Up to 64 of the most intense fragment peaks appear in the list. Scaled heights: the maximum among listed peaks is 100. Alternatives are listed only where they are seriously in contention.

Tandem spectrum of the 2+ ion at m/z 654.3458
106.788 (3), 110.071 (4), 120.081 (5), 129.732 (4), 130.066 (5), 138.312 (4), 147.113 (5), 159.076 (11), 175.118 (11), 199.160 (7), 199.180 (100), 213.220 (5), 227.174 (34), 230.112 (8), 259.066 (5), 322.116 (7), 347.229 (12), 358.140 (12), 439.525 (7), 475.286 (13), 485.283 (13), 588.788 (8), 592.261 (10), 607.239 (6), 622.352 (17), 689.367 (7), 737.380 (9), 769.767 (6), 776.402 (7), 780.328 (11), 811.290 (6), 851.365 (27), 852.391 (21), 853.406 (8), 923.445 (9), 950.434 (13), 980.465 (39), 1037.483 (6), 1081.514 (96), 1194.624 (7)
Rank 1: IITGADDFGASLK [secure]
Mods: none
Chemical formula: C58H94N14O20
Theoretical neutral mass: 1306.6769 Da
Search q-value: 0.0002
Fragment ions: 120.081: imm. F; 147.113: y1; 159.076: internal TG; 199.180: a2; 227.174: b2; 230.112: internal TGA; 347.229: y3; 475.286: y5; 622.352: y6; 737.380: y7; 923.445: y9; 980.465: y10; 1081.514: y11

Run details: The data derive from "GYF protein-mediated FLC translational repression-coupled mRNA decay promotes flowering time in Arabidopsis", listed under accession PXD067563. Species: Arabidopsis thaliana. Recorded for this sample: material: seedlings; time: 1 week old; genotype: gyf-1 complemented with pGYF1-GYF1-GFP; treatment: GFP-Trap pull-down; extract: GFP-Trap immunoprecipitate, on-bead digest. enzyme=trypsin. Note that the data were acquired on Orbitrap Eclipse with HCD fragmentation.